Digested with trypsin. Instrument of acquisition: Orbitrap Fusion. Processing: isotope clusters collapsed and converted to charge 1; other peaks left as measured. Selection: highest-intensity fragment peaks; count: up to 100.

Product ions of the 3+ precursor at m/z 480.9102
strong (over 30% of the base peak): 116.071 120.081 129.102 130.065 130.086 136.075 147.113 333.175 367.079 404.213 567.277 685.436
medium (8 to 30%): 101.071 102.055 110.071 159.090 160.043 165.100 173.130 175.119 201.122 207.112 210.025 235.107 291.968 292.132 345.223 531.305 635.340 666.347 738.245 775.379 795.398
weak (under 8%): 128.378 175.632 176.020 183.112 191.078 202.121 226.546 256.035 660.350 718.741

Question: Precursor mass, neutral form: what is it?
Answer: Using (m/z − 1.00728) × 3, the mass is 1439.709 Da.

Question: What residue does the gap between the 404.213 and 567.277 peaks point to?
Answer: The distance between the peaks is 163.064, which fits the residue mass of tyrosine (Y), 163.063.

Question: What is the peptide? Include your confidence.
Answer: KIAWM[+15.9949]EVYAGEK (98%)

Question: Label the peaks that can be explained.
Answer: y1-18 129.102 | immonium Y 136.075 | y5 567.277 | y1 147.113 | y4 404.213 | y1-17 130.086 | y3 333.175 | b6 775.379 | immonium E 102.055 | immonium W 159.090 | y6 666.347 | y7 795.398

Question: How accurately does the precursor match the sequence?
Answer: The calculated m/z equals 480.9112; accordingly, the error equals -2.2 ppm.

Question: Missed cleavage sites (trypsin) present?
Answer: It contains 1, located after K1.

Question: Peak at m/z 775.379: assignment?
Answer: Ion: b6. m/z: 775.379. Corresponds to the first 6 residues (KIAWME), charge 1+.